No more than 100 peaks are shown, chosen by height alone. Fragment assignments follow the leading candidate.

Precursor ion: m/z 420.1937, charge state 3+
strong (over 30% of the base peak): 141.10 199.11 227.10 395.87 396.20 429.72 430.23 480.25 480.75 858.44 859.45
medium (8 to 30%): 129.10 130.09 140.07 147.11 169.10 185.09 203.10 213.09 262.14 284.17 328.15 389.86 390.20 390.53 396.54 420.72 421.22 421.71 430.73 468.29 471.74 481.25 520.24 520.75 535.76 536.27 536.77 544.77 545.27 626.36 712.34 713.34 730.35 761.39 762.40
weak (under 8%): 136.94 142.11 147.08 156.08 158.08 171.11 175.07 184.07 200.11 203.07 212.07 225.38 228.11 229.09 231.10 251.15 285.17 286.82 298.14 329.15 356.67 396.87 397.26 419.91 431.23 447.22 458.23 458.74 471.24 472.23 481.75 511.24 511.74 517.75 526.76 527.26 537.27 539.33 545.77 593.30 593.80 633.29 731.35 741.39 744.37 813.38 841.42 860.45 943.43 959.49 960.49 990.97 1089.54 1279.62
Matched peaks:
  147.11 y1 +K
  284.17 y2 +H
  397.26 y3 +L
  468.29 y4 +A
  539.33 y5 +A
  626.36 y6 +S
  741.39 y7 +D
  472.23 y9^2 +SD
  229.09 b2 +NN
  129.10 y1-H2O
  130.09 y1-NH3
  212.07 b2-NH3
Possible peptides:
#1 NNSSDDSAALHK (fairly high)
Modified residues: none | Molecular formula: C49H79N17O22 | Theoretical neutral mass: 1257.5586 Da | Matched intensity: 10% | Cleavages seen: 9 of 11 | From protein: Ras GTPase-activating-like protein IQGAP1 (LOC113496366, A0A7E5VSN3) | Measured neutral mass: 1257.559 Da

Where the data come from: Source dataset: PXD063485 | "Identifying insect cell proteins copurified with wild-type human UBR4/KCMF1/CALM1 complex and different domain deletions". Origin (species): Trichoplusia ni. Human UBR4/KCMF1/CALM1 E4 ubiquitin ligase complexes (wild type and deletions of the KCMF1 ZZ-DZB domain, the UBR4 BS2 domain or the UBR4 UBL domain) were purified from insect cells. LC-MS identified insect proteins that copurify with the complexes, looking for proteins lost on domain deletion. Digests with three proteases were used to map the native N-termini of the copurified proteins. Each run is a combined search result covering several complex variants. Conditions of this sample: strain: High Five cells; material: purified recombinant human UBR4/KCMF1/CALM1 complex with copurified insect proteins; extract: HisTrap affinity and size-exclusion purification. The proteins had been digested by trypsin. The instrument in this experiment was Orbitrap Exploris 480; ions were fragmented by HCD.